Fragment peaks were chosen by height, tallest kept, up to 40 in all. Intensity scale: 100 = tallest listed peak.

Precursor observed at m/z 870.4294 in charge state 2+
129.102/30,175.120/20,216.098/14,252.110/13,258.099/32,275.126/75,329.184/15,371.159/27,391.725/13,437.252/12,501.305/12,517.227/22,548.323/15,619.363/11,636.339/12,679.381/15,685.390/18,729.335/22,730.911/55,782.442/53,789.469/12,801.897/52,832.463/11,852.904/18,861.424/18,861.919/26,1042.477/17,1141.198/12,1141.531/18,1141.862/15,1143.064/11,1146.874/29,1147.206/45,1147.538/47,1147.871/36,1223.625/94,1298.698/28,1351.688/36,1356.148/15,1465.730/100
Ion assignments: 175.120 -> y1 +R; 548.323 -> y4 +PYI; 619.363 -> y5 +A; 789.469 -> y7 +GI; 1223.625 -> y10 +PYC(pam); 1351.688 -> y11 +Q; 1465.730 -> y12 +N; 801.897 -> y13(2+) +H; 275.126 -> b2 +HH; 517.227 -> b4 +NQ; 371.159 -> b3-18; 861.424 -> p-18(2+); 861.919 -> p-17(2+); 252.110 -> internal HN
Putative peptide: HHNQPYC(pam)GIAPYIR
ID confidence: 70%
Neutral mass: 1738.844 Da

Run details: The sample material stems from Homo sapiens. Sample details: material: anti-Flag immunoprecipitate from whole-cell lysate; extract: Flag affinity pull-down, SDS-PAGE gel bands. The protease used was trypsin. Instrument = Q Exactive HF; fragmentation = HCD.